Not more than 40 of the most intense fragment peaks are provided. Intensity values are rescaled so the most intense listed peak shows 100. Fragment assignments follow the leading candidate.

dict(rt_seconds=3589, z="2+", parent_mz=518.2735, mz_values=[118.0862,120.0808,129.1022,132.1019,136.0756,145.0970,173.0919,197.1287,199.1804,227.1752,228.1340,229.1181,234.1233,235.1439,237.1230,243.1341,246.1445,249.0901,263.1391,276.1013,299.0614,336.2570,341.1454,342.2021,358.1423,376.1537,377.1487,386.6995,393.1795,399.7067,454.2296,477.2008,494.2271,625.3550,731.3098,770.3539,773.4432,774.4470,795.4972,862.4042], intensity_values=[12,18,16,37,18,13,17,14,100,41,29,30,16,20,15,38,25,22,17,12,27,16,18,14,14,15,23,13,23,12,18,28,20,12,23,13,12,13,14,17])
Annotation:
* 118.0862 = y1 +V
* 246.1445 = y2 +Q
* 393.1795 = y3 +M(ox)
* 494.2271 = y4 +T
* 227.1752 = b2 +LL
* 342.2021 = b3 +D
* 228.1340 = y2-H2O
* 229.1181 = y2-NH3
* 376.1537 = y3-NH3
* 477.2008 = y4-NH3
* 625.3550 = b6-H2O
* 199.1804 = a2
* 377.1487 = internal TM(ox)Q
Candidates:
* LLDTVTM(ox)QV	99%
Calculated mass: 1034.5318 Da
Precursor error: +0.6 ppm
Intensity explained: 44%
Bonds covered: 6 of 8
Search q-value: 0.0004
Taxon: Homo sapiens
Observed mass: 1034.532 Da

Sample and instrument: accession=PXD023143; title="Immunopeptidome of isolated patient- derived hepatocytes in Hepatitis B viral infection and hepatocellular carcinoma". The origin of the sample is Homo sapiens. The samples were not digested with a protease. Setup: Orbitrap Fusion Lumos, HCD.